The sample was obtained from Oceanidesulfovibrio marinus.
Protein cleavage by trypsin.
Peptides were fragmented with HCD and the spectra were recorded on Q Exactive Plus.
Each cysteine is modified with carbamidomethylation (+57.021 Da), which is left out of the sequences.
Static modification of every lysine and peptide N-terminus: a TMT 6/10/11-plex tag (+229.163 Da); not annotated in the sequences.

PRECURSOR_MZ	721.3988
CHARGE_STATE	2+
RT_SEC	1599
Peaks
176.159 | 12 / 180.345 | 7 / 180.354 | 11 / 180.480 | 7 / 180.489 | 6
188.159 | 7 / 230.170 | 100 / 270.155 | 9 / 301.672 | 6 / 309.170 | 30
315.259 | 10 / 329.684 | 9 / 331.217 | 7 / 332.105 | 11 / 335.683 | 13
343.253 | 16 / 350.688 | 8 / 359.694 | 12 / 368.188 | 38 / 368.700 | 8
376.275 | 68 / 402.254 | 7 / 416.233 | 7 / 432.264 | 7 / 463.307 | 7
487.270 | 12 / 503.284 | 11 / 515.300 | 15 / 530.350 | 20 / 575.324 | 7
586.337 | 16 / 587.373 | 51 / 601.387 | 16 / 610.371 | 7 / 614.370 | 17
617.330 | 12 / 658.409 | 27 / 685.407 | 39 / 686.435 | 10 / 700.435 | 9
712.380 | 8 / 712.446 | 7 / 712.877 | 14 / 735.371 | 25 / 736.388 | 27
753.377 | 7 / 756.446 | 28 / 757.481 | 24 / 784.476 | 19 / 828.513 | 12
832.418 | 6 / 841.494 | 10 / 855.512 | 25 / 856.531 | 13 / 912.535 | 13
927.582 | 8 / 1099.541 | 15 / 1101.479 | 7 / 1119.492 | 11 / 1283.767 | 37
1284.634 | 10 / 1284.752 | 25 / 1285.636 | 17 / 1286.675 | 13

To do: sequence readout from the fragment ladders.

At charge 2+, a precursor m/z of 721.3988 gives a neutral mass of 1440.783 Da.

The y ladder begins at 19.018 (water plus a proton) and is read from the C-terminus:
y1 376.275: +357.257 = K(+229.16)
y2 463.307: +87.032 = S
y3 610.371: +147.064 = F
y(n) 1099.541: +489.170 = a gap, left open
Going from the last y ion to the whole peptide (MH+): 342.25 = L/I with the terminal +229.16

Starting from a proton (1.007), the b series reads from the N-terminus:
b1 343.253: +342.246 = L/I with the terminal +229.16
b2 503.284: +160.031 = C(+57.02)
b3 617.330: +114.046 = N
b5 832.418: +215.088 = possibly N + T, or Q + S (order not shown)
Subtracting water and the last b ion from MH+: 591.36 = a gap, left open

What the steps support is LCN[gap 215.088]FSK; they leave the rest open. I and L are not distinguished.

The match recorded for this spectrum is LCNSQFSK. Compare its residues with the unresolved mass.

- SQ: calculated 215.091, observed 215.088
The peptide's calculated mass is 1440.780 Da.

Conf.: 0.99
Fragment assignments: 376.275 y1, 463.307 y2, 610.371 y3, 1099.541 y7, 343.253 b1, 503.284 b2, 617.330 b3, 832.418 b5, 315.259 a1, 712.877 prec-17(2+), 230.170 cleaved tag